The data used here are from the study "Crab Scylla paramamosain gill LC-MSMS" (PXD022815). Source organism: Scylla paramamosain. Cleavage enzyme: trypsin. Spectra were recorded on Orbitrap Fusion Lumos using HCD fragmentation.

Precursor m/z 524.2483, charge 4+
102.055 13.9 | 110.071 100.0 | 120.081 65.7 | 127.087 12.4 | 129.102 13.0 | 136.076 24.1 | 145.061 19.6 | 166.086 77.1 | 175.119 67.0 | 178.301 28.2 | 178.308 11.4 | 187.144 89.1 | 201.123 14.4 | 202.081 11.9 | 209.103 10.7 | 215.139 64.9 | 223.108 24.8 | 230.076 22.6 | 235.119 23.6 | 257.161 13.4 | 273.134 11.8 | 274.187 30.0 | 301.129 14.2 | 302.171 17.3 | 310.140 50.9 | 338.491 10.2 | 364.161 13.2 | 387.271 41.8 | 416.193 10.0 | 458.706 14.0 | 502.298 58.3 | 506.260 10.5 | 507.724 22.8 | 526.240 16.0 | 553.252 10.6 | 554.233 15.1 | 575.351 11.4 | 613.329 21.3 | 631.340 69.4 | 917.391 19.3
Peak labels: [(175.119, "y1"), (274.187, "y2"), (387.271, "y3"), (502.298, "y4"), (631.340, "y5"), (257.161, "y2-NH3"), (613.329, "y5-H2O"), (416.193, "b4-H2O"), (553.252, "b5-H2O"), (554.233, "b5-NH3"), (917.391, "b8-NH3"), (458.706, "b8-H2O²⁺"), (507.724, "b9-NH3²⁺"), (209.103, "internal AH"), (235.119, "internal HP"), (364.161, "internal PHE"), (102.055, "immonium E"), (110.071, "immonium H"), (120.081, "immonium F")]
Top candidate: QSFAHPHEPM(ox)DGLEDIVR
Chance of being right: 0.90
Elemental formula: C90H136N26O30S
Intensity explained: 53%
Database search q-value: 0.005
Protein match: Malic enzyme (O3P69_009374, A0AAW0SV84)
Position in protein: 388-405
Species: Scylla paramamosain
Order not fixed by the main ion series: Q1-L13